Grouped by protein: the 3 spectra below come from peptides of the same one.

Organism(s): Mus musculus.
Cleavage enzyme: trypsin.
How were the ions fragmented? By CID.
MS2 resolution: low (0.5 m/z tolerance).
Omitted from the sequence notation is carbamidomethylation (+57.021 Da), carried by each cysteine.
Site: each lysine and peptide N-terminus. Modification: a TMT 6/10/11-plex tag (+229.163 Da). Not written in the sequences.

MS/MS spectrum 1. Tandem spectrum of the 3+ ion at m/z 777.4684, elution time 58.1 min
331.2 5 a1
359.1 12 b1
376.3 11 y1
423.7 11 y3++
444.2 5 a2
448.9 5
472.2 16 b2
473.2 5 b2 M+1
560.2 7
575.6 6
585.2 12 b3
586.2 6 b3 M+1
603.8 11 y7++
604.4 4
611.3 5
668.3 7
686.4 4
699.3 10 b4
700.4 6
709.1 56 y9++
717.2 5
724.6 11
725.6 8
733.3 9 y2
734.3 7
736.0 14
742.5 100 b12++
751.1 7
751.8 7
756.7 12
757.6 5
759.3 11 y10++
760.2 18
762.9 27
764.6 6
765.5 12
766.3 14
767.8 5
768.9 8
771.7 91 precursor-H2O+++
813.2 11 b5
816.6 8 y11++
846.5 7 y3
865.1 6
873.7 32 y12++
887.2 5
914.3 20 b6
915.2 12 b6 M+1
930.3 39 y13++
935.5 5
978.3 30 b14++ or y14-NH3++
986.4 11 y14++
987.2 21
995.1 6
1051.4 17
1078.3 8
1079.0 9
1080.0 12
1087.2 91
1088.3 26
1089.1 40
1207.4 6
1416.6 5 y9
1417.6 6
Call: EIINNTPLGSSELKK 99%

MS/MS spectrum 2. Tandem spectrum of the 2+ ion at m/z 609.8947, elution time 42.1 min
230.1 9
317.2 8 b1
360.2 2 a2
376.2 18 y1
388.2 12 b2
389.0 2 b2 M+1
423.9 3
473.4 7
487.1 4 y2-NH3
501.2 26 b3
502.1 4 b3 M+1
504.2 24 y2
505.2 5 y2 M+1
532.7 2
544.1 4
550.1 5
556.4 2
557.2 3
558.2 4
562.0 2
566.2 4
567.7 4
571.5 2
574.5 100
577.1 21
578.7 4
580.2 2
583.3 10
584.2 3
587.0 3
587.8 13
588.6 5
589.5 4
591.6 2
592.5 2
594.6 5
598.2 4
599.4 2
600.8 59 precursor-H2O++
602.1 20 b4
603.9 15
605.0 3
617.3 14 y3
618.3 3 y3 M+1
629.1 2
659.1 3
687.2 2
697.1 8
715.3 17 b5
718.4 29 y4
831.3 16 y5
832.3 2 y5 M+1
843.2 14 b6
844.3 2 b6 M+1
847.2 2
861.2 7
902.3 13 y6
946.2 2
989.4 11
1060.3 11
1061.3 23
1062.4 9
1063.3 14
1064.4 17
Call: SALTIQK 99%

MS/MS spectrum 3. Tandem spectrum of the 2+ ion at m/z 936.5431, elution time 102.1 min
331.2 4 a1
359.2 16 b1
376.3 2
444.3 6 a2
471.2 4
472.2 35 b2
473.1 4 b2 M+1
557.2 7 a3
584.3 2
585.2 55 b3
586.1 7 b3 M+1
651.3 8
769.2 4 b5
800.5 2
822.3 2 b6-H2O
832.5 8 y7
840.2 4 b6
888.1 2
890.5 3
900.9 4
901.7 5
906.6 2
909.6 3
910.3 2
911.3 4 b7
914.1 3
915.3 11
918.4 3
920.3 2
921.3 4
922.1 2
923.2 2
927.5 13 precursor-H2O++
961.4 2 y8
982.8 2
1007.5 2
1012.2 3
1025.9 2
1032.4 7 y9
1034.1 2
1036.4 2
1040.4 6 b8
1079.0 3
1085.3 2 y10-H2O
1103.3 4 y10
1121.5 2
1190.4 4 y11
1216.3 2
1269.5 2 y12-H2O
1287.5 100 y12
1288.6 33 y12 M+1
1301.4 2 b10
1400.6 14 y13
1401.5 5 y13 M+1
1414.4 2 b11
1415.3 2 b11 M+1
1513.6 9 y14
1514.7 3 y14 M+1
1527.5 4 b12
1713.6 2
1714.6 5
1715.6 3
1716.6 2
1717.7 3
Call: ELLPSAAENFLILGR 99%

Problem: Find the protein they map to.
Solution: IQ calmodulin-binding motif-containing protein 1 (Iqcb1, Q8BP00).

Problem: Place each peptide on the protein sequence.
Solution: EIINNTPLGSSELKK (34-48), ELLPSAAENFLILGR (106-120), SALTIQK (390-396).

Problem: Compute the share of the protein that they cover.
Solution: 6% (37 of 598 residues).